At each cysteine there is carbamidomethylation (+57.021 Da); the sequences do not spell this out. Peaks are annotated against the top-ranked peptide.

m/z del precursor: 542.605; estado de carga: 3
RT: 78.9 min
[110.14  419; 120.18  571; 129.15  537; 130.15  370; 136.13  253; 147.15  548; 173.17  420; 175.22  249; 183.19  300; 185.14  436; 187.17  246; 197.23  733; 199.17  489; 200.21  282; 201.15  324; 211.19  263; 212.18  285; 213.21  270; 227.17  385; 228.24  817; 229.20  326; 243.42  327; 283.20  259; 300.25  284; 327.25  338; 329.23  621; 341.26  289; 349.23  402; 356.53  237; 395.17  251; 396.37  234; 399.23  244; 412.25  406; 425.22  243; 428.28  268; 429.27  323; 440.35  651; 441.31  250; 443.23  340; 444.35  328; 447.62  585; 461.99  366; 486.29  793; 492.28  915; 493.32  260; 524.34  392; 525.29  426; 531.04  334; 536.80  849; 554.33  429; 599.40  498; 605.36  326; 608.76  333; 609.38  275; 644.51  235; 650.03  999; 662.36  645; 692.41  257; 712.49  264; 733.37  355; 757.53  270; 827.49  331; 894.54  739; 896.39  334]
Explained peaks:
ion	m/z
y(1) +K	147.15
y(3) +AM	349.23
y(3)++	175.22
y(4) +H	486.29
y(5) +L	599.40
y(5)++	300.25
y(6) +I	712.49
y(7) +D	827.49
b(5)	554.33
y(1)-H2O	129.15
y(12)-H2O++	692.41
a(2)	197.23
H immonium	110.14
Sequences that fit:
1. (pyro)-QLLTDNMDILHAMK (possible, 50%)
2. (pyro)-QILTDNMDILHAMK (possible, 50%)
These differ only by I and L, which have the same mass.
Observed mass: 1624.793 Da

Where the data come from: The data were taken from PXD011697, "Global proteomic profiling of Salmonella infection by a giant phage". Protease used: trypsin. Acquired on Orbitrap Fusion Lumos. Low-resolution MS/MS; allow 0.5 m/z on fragment masses.